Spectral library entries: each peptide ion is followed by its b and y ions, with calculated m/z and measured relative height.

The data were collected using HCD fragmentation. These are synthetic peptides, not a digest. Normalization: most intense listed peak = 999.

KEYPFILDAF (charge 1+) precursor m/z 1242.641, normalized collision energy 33
237.123; 40 [y2]
258.145; 90 [b2]
352.150; 40 [y3]
421.208; 519 [b3]
465.234; 50 [y4]
518.261; 50 [b4]
578.318; 40 [y5]
665.329; 380 [b5]
778.413; 999 [b6]
822.440; 480 [y7]
891.497; 529 [b7]
985.503; 270 [y8]
1006.524; 519 [b8]
1077.562; 240 [b9]

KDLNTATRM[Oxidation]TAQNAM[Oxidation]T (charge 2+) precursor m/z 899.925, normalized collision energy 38
244.129; 876 [b2]
267.101; 999 [y2]
338.138; 200 [y3]
357.213; 538 [b3]
452.181; 92 [y4]
471.256; 184 [b4]
524.266; 92 [b9^2]
574.790; 200 [b10^2]
610.309; 261 [b11^2]
643.341; 231 [b6]
674.338; 338 [b12^2]
731.359; 569 [b13^2]
744.389; 215 [b7]
766.878; 184 [b14^2]
900.490; 307 [b8]
1148.573; 108 [b10]
1219.610; 215 [b11]

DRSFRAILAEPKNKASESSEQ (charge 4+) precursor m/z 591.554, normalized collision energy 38
147.076; 350 [y1]
272.135; 40 [b2]
331.672; 90 [b5^2]
359.167; 20 [b3]
367.191; 20 [b6^2]
423.733; 40 [b7^2]
462.261; 20 [b12^3]
480.275; 110 [b8^2]
500.276; 50 [b13^3]
515.793; 280 [b9^2]
542.974; 50 [b14^3]
566.653; 110 [b15^3]
580.315; 999 [b10^2]
595.664; 100 [b16^3]
628.841; 70 [b11^2]
638.678; 110 [b17^3]
662.337; 60 [b5]
667.689; 90 [b18^3]
692.888; 200 [b12^2]
696.699; 120 [b19^3]
739.713; 100 [b20^3]
749.910; 130 [b13^2]
813.957; 70 [b14^2]
849.476; 50 [b15^2]

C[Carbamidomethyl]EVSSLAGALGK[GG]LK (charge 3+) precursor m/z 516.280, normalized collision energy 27
147.113; 40 [y1]
260.197; 60 [y2]
290.081; 60 [b2]
336.724; 190 [y5^2]
372.242; 50 [y6^2]
389.149; 70 [b3]
400.753; 60 [y7^2]
436.272; 50 [y8^2]
476.181; 30 [b4]
502.335; 90 [y3]
559.356; 999 [y4]
563.213; 90 [b5]
579.846; 10 [y11^2]
629.380; 20 [y12^2]
672.440; 450 [y5]
676.297; 150 [b6]
743.477; 110 [y6]
747.334; 20 [b7]
800.499; 390 [y7]
804.356; 150 [b8]
871.536; 110 [y8]
875.393; 130 [b9]

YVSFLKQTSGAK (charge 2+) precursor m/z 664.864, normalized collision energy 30
147.113; 120 [y1]
218.150; 40 [y2]
263.139; 390 [b2]
275.171; 60 [y3]
350.171; 160 [b3]
360.206; 20 [y7^2]
362.203; 60 [y4]
416.748; 60 [y8^2]
463.251; 100 [y5]
490.282; 130 [y9^2]
497.239; 30 [b4]
533.798; 999 [y10^2]
583.332; 270 [y11^2]
591.310; 230 [y6]
610.324; 40 [b5]
719.405; 440 [y7]
832.489; 310 [y8]
866.477; 30 [b7]
967.525; 20 [b8]
979.557; 170 [y9]
1066.589; 889 [y10]
1111.578; 20 [b10]
1165.658; 40 [y11]
1182.615; 40 [b11]

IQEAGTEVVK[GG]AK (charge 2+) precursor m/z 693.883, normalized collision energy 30
147.113; 40 [y1]
218.150; 110 [y2]
242.150; 809 [b2]
371.193; 330 [b3]
442.230; 70 [b4]
444.761; 10 [y7^2]
460.288; 370 [y3]
473.272; 20 [y8^2]
499.251; 20 [b5]
508.790; 10 [y9^2]
559.356; 260 [y4]
573.312; 20 [y10^2]
600.299; 20 [b6]
637.341; 80 [y11^2]
658.425; 200 [y5]
729.341; 30 [b7]
787.467; 210 [y6]
828.410; 20 [b8]
888.515; 170 [y7]
945.536; 629 [y8]
1016.573; 579 [y9]
1145.616; 999 [y10]
1169.616; 20 [b10]
1273.675; 20 [y11]

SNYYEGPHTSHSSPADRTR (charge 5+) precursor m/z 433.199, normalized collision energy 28
175.119; 43 [y1]
202.082; 362 [b2]
216.638; 188 [y3^2]
342.841; 43 [y9^3]
358.196; 261 [y6^2]
371.851; 14 [y10^3]
401.712; 145 [y7^2]
405.534; 72 [y11^3]
432.268; 43 [y3]
445.228; 565 [y8^2]
451.220; 304 [y12^3]
483.571; 275 [y13^3]
502.578; 999 [y14^3]
513.757; 174 [y9^2]
545.593; 680 [y15^3]
557.273; 319 [y10^2]
599.947; 594 [y16^3]
607.797; 434 [y11^2]
676.327; 174 [y12^2]
715.385; 29 [y6]
724.853; 29 [y13^2]
753.364; 130 [y14^2]
817.885; 29 [y15^2]

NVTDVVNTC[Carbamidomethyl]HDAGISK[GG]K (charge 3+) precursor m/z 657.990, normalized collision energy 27
147.113; 10 [y1]
214.119; 150 [b2]
315.166; 30 [b3]
389.251; 20 [y2]
430.193; 20 [b4]
476.283; 50 [y3]
529.262; 20 [b5]
565.275; 10 [y9^2]
615.798; 30 [y10^2]
646.388; 20 [y5]
672.820; 110 [y11^2]
717.425; 30 [y6]
722.354; 170 [y12^2]
771.888; 120 [y13^2]
829.402; 210 [y14^2]
832.452; 30 [y7]
879.926; 999 [y15^2]
929.460; 10 [y16^2]
969.511; 20 [y8]
1129.542; 20 [y9]
1230.590; 20 [y10]
1344.632; 30 [y11]

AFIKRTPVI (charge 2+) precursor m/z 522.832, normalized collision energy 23
132.102; 60 [y1]
219.113; 430 [b2]
328.223; 70 [y3]
332.197; 140 [b3]
357.237; 110 [y6^2]
413.779; 470 [y7^2]
429.271; 60 [y4]
457.285; 999 [b8^2]
487.313; 160 [y8^2]
585.372; 170 [y5]
616.393; 50 [b5]
713.467; 430 [y6]
717.441; 130 [b6]
826.551; 380 [y7]
913.562; 60 [b8]

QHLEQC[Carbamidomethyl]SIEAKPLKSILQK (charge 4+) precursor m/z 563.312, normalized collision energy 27
147.113; 70 [y1]
266.125; 30 [b2]
275.171; 40 [y2]
294.689; 20 [y5^2]
318.659; 150 [b5^2]
379.209; 30 [b3]
388.255; 50 [y3]
398.674; 40 [b6^2]
418.931; 20 [y11^3]
442.190; 70 [b7^2]
456.626; 110 [y12^3]
463.805; 90 [y8^2]
485.636; 50 [y13^3]
501.340; 30 [y4]
508.251; 100 [b4]
527.853; 70 [y9^2]
538.980; 100 [y14^3]
581.666; 30 [y15^3]
588.372; 120 [y5]
624.680; 20 [y16^3]
627.893; 999 [y11^2]
636.310; 190 [b5]
662.375; 80 [y17^3]
684.435; 679 [y12^2]
708.061; 20 [y18^3]
727.951; 619 [y13^2]
796.341; 40 [b6]
807.966; 210 [y14^2]
871.995; 30 [y15^2]
883.373; 70 [b7]
926.603; 210 [y8]

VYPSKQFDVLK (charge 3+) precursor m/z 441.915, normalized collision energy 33
147.113; 959 [y1]
260.197; 569 [y2]
263.139; 320 [b2]
359.265; 340 [y3]
439.261; 240 [y7^2]
474.292; 240 [y4]
482.777; 340 [y8^2]
531.303; 999 [y9^2]
575.319; 20 [b5]
589.316; 30 [b10^2]
612.835; 60 [y10^2]
621.361; 410 [y5]
749.419; 500 [y6]
877.514; 310 [y7]
964.546; 589 [y8]
1061.599; 20 [y9]

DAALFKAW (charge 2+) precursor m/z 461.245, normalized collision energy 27
187.071; 999 [b2]
205.097; 70 [y1]
258.108; 699 [b3]
276.134; 60 [y2]
332.694; 70 [y5^2]
368.213; 40 [y6^2]
371.193; 70 [b4]
404.229; 220 [y3]
518.261; 10 [b5]
551.298; 589 [y4]
664.382; 270 [y5]
717.393; 40 [b7]
735.419; 260 [y6]

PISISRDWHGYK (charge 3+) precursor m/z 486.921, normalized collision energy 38
147.113; 999 [y1]
211.144; 260 [b2]
298.176; 90 [b3]
310.176; 460 [y2]
367.198; 829 [y3]
504.257; 260 [y4]
524.752; 90 [y8^2]
546.783; 30 [b9^2]
575.294; 40 [b10^2]
581.294; 90 [y9^2]
624.810; 829 [y10^2]
681.352; 380 [y11^2]
690.336; 210 [y5]
769.420; 130 [b7]
805.363; 60 [y6]
955.500; 50 [b8]
1048.496; 180 [y8]
1161.580; 40 [y9]
1248.612; 70 [y10]

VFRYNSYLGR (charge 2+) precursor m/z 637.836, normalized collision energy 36
175.119; 761 [y1]
232.140; 190 [y2]
247.144; 238 [b2]
345.224; 95 [y3]
403.245; 285 [b3]
508.288; 190 [y4]
514.767; 190 [y8^2]
566.309; 48 [b4]
588.301; 95 [y9^2]
595.320; 714 [y5]
680.352; 95 [b5]
709.363; 476 [y6]
767.383; 380 [b6]
872.426; 999 [y7]
930.447; 476 [b7]
1043.531; 190 [b8]
1100.552; 190 [b9]